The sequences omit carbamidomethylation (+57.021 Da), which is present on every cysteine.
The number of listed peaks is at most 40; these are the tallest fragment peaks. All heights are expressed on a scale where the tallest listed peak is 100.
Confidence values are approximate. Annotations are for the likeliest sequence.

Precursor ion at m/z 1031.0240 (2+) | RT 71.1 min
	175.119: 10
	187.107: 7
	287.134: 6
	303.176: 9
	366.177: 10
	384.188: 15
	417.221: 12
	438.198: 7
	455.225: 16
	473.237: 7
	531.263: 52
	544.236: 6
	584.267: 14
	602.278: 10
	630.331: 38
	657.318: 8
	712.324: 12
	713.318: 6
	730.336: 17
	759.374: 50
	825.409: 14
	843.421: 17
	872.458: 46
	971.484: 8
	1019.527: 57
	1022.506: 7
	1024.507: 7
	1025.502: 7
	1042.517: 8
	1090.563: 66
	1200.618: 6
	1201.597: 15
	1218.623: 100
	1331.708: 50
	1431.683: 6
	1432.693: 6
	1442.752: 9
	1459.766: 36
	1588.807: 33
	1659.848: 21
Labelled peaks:
175.119: y1
187.107: b2
287.134: GSAA internal
303.176: y2
384.188: b5-H2O
417.221: y3
455.225: b6-H2O
473.237: b6
531.263: y4
584.267: b7-H2O
602.278: b7
630.331: y5
712.324: b8-H2O
730.336: b8
759.374: y6
825.409: b9-H2O
843.421: b9
872.458: y7
971.484: b10
1019.527: y8
1022.506: precursor-NH3++
1024.507: b11-H2O
1025.502: b11-H2O M+1
1042.517: b11
1090.563: y9
1200.618: y10-H2O
1201.597: y10-NH3
1218.623: y10
1331.708: y11
1459.766: y12
1588.807: y13
1659.848: y14
First choice: SVGSAAEQIQAFLEVNNQR
Reliability: 0.99
PTMs: none | Molecular formula: C87H141N27O31 | Share of listed intensity explained: 93% | Bond coverage: 15 of 18 | Protein: Sll0752 protein (sll0752, Q55627) | Position in protein: 96-114 | Order not shown by the fragments: S1-V2, G3-A5

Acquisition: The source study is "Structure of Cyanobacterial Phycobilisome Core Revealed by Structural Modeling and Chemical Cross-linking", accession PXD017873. Sampled organism(s): Synechocystis sp. PCC 6803 substr. GT-S. Recorded for this sample: treatment: BS3 chemical cross-linking. Cleavage enzyme: trypsin. Instrument for these spectra: Q Exactive HF.